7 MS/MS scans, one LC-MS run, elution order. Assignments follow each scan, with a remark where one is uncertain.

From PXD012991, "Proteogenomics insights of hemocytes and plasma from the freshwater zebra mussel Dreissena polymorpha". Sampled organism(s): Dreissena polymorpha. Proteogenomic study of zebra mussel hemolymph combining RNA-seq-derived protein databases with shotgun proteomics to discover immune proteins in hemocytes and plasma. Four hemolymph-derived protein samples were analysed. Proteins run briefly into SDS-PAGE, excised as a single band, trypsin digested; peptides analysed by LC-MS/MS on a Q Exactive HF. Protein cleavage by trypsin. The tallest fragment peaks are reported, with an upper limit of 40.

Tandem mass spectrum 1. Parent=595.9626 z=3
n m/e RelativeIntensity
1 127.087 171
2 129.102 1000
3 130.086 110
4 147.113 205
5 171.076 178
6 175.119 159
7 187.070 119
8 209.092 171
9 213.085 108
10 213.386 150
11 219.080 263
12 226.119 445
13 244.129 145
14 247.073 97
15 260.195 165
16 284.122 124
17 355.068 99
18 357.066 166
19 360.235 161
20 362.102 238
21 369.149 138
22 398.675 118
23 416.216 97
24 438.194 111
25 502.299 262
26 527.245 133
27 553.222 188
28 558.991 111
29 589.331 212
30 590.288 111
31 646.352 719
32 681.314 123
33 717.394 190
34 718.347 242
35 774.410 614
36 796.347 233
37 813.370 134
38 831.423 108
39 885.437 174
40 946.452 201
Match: no reliable match
Precursor neutral mass: 1784.866 Da

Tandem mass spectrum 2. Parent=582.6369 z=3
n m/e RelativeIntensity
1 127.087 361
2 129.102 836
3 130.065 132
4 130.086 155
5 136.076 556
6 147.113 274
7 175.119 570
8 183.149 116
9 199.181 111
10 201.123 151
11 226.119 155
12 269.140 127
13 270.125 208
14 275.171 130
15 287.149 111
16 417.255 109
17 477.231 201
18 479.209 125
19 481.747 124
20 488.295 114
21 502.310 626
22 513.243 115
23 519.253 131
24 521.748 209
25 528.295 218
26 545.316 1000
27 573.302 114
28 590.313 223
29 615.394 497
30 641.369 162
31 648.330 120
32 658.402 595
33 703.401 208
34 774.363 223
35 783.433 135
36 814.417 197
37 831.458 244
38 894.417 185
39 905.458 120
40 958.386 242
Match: QWSSKDNEIIGAAK(+43.01)R, weak
Precursor neutral mass: 1744.889 Da
Interpreted peaks: 175.119 -> y1 | 417.255 -> y3 | 488.295 -> y4 | 545.316 -> y5 | 658.402 -> y6 | 641.369 -> y6-NH3 | 958.386 -> b8-NH3 | 479.209 -> b8-H2O++ | 287.149 -> a2

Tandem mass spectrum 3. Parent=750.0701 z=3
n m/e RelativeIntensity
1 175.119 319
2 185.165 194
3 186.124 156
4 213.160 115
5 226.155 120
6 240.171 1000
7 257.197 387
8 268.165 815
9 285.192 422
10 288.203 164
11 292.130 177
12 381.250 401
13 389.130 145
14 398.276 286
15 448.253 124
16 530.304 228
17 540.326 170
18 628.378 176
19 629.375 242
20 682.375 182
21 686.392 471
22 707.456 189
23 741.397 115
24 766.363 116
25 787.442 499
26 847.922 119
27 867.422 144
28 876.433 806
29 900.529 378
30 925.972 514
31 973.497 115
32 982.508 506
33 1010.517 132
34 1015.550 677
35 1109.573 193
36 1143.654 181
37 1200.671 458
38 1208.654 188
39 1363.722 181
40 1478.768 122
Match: K(+43.01)LLVGSEDYGKDLTGVQNLR, moderate; else (+43.01)-KLLVGSEDYGKDLTGVQNLR, very weak
The peaks do not settle the modification site.
Precursor neutral mass: 2247.188 Da
Interpreted peaks (best match): 175.119 -> y1 | 288.203 -> y2 | 530.304 -> y4 | 629.375 -> y5 | 686.392 -> y6 | 787.442 -> y7 | 900.529 -> y8 | 1015.550 -> y9 | 1143.654 -> y10 | 1200.671 -> y11 | 1363.722 -> y12 | 682.375 -> y12++ | 1478.768 -> y13 | 847.922 -> y15++ | 876.433 -> y16++ | 925.972 -> y17++ | 982.508 -> y18++ | 285.192 -> b2 | 398.276 -> b3 | 867.422 -> y16-H2O++ | 973.497 -> y18-H2O++ | 268.165 -> b2-NH3 | 381.250 -> b3-NH3 | 240.171 -> b4-H2O++ | 257.197 -> a2 | 185.165 -> internal LV-CO | 186.124 -> internal GK | 213.160 -> internal LV | 389.130 -> internal GSED

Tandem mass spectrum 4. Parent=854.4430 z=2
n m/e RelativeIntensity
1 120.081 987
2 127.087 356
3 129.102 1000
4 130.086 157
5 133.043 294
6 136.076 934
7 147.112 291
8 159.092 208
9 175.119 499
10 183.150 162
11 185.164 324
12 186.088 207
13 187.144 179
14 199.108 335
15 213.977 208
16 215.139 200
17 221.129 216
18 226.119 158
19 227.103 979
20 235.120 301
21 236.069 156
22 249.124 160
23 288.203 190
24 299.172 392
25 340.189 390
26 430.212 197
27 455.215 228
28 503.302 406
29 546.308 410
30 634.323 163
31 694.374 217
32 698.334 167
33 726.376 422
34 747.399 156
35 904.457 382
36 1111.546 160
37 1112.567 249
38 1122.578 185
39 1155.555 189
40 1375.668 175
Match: LGQMIIDYEVPMK(+43.01)K, very weak
Precursor neutral mass: 1706.871 Da
Interpreted peaks: 147.112 -> y1 | 546.308 -> y4 | 299.172 -> b3 | 430.212 -> b4 | 129.102 -> y1-H2O | 130.086 -> y1-NH3 | 136.076 -> immonium Y

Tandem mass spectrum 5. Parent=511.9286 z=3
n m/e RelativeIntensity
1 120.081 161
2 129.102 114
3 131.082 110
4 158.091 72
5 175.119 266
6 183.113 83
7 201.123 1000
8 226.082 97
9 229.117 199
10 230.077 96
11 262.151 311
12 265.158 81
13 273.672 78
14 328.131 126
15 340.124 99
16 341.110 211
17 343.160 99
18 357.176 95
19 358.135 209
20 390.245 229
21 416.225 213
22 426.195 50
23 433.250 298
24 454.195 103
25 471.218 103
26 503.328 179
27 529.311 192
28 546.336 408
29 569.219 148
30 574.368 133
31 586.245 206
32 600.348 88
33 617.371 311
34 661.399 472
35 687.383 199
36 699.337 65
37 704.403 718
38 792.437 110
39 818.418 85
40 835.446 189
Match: DLQNDLMSALK(+43.01)SR, strong
Precursor neutral mass: 1532.764 Da
Interpreted peaks: 175.119 -> y1 | 262.151 -> y2 | 433.250 -> y3 | 546.336 -> y4 | 273.672 -> y4++ | 617.371 -> y5 | 704.403 -> y6 | 835.446 -> y7 | 229.117 -> b2 | 357.176 -> b3 | 471.218 -> b4 | 586.245 -> b5 | 699.337 -> b6 | 158.091 -> y1-NH3 | 416.225 -> y3-NH3 | 529.311 -> y4-NH3 | 265.158 -> y4-NH3++ | 600.348 -> y5-NH3 | 687.383 -> y6-NH3 | 818.418 -> y7-NH3 | 454.195 -> b4-NH3 | 569.219 -> b5-NH3 | 201.123 -> a2 | 230.077 -> internal ND | 343.160 -> internal NDL | 358.135 -> internal QND

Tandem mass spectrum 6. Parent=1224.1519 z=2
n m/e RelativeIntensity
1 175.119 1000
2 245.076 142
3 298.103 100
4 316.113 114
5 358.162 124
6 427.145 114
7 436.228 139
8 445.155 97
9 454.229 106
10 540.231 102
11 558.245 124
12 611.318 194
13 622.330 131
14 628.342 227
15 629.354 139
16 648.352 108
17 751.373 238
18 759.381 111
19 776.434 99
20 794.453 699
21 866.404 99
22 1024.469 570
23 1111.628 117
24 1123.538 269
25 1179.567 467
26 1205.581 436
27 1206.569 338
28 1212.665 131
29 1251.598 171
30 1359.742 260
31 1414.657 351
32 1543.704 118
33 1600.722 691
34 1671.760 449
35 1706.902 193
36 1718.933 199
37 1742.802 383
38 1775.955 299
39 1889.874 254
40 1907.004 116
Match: GILNAAMGPYVFTGFIPLSHNVK selected as M+1, strong
Precursor neutral mass: 2446.289 Da (M+1 peak)
Interpreted peaks: 794.453 -> y7 | 1111.628 -> y10 | 1212.665 -> y11 | 1359.742 -> y12 | 1718.933 -> y15 | 1775.955 -> y16 | 1907.004 -> y17 | 776.434 -> y7-H2O

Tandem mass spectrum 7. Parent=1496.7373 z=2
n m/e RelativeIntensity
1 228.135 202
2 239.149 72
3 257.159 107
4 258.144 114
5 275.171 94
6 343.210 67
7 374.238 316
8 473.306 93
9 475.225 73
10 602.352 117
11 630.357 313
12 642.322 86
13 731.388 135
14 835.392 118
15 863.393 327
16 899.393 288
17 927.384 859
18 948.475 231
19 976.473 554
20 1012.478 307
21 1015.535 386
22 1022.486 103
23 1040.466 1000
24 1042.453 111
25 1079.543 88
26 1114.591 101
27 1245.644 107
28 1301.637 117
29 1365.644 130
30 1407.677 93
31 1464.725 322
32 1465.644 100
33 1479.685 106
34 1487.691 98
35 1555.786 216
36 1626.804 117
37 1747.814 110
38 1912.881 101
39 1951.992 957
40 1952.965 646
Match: ILDGEM(+15.99)DHIPEVAFYMVGNIEEVVQK selected as M+1, strong
Precursor neutral mass: 2991.460 Da (M+1 peak)
Interpreted peaks: 275.171 -> y2 | 374.238 -> y3 | 473.306 -> y4 | 602.352 -> y5 | 731.388 -> y6 | 1015.535 -> y9 | 1114.591 -> y10 | 1245.644 -> y11 | 1555.786 -> y13 | 1626.804 -> y14 | 1951.992 -> y17 | 927.384 -> b8 | 1040.466 -> b9 | 1365.644 -> b12 | 257.159 -> y2-H2O | 258.144 -> y2-NH3 | 976.473 -> b9-CH4SO | 1301.637 -> b12-CH4SO | 899.393 -> a8 | 1012.478 -> a9 | 1487.691 -> precursor-NH3++ | 228.135 -> internal NI